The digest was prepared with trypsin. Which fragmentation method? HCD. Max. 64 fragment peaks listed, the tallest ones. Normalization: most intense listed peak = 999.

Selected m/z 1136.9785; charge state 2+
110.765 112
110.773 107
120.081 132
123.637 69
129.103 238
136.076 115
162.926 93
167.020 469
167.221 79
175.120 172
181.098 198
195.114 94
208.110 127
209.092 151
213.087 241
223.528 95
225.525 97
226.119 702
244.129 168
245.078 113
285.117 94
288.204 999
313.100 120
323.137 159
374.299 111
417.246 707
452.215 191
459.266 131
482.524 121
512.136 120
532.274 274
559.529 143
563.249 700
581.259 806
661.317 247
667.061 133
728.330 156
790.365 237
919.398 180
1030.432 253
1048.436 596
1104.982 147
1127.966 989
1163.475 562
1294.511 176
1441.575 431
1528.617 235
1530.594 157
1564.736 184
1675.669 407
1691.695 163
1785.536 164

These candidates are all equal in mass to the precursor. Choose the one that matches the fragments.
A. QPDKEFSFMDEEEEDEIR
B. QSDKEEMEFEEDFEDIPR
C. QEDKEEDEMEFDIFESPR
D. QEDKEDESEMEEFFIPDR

Answer: A
The b and y ion matches total 14 for A, 1 for B, 1 for C and 1 for D.

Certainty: 90%
Peak annotations: 175.120 [y1], 288.204 [y2], 417.246 [y3], 532.274 [y4], 661.317 [y5], 790.365 [y6], 919.398 [y7], 1048.436 [y8], 1163.475 [y9], 1294.511 [y10], 1441.575 [y11], 1528.617 [y12], 1675.669 [y13], 226.119 [b2], 1030.432 [y8-H2O], 208.110 [b2-H2O], 209.092 [b2-NH3], 323.137 [b3-H2O], 452.215 [b4-NH3], 581.259 [b5-NH3], 728.330 [b6-NH3], 1127.966 [parent-H2O²⁺], 213.087 [internal PD], 244.129 [internal DK], 245.078 [internal DE], 120.081 [F immonium]